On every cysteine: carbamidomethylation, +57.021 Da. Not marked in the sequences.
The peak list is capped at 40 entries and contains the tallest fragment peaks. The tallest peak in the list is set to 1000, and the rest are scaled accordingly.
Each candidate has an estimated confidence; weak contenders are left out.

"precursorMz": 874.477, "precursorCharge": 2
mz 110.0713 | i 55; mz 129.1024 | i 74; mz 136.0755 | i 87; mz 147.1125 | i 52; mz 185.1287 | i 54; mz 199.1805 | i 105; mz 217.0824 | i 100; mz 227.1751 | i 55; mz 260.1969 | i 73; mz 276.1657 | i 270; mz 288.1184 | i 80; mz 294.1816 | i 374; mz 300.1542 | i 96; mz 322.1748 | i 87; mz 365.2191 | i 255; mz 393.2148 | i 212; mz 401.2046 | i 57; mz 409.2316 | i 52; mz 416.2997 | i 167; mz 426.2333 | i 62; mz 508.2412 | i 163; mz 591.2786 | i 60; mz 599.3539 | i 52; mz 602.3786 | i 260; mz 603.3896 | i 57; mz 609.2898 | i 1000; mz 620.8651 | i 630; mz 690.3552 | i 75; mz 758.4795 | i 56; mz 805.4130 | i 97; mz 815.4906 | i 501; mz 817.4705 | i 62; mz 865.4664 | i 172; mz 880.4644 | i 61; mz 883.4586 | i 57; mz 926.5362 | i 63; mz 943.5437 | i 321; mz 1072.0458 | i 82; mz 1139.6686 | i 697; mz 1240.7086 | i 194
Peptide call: (pyro)-QPLADTPVQGGVWRIK
Reliability: 0.99
Competing matches: none close
Modifications: cyclisation to pyroglutamate on the N-terminus
Protein match: Diphthine methyltransferase (DPH7, Q9BTV6)
Residues: 274-289
Precursor neutral mass: 1746.939 Da
Order not fixed by the main ion series: Q1-L3, P7-V8, G11-V12
Fragment matches: 129.1024 = y1-H2O, 147.1125 = y1, 185.1287 = int. LA, 217.0824 = int. DT, 260.1969 = y2, 288.1184 = int. ADT, 294.1816 = a3, 300.1542 = int. LAD, 322.1748 = b3, 365.2191 = a4, 393.2148 = b4, 401.2046 = int. LADT, 416.2997 = y3, 426.2333 = int. TPVQ, 508.2412 = b5, 591.2786 = b6-H2O, 602.3786 = y4, 609.2898 = b6, 620.8651 = y11++, 758.4795 = y6, 805.4130 = b8, 815.4906 = y7, 865.4664 = precursor-H2O++, 926.5362 = y8-NH3, 943.5437 = y8, 1139.6686 = y10, 1240.7086 = y11

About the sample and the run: organism=Homo sapiens. Peptides were generated by digestion with trypsin. The peptide ions were fragmented by HCD.